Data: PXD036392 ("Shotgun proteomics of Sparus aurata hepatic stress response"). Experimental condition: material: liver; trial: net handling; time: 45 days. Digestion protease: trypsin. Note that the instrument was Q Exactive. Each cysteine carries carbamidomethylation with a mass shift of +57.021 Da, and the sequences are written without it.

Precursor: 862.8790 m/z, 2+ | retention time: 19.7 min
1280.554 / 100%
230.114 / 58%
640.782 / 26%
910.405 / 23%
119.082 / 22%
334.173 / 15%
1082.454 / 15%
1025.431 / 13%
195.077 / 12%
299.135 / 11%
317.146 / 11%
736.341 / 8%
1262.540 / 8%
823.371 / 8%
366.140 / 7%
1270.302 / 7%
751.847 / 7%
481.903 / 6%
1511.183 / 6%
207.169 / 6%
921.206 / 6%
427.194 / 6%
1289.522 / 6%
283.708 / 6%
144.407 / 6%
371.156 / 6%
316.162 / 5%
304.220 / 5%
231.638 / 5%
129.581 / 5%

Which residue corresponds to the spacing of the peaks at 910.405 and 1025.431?
Here the gap is 115.026, a match for aspartate (D) with its residue mass of 115.027.

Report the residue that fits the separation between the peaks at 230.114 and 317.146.
gap=87.032; residue=serine (S); residue mass=87.032

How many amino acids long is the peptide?
16 residues in total.

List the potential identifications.
TQSQPTGDSSSCSVQR (confident)

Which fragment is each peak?
* 1280.55 = y12
* 230.11 = b2
* 640.78 = y12 2+
* 910.41 = y8
* 1082.45 = y10
* 1025.43 = y9
* 299.14 = b3-H2O
* 317.15 = b3
* 736.34 = y6
* 1262.54 = y12-H2O
* 823.37 = y7
* 427.19 = b4-H2O
* 371.16 = PTGD internal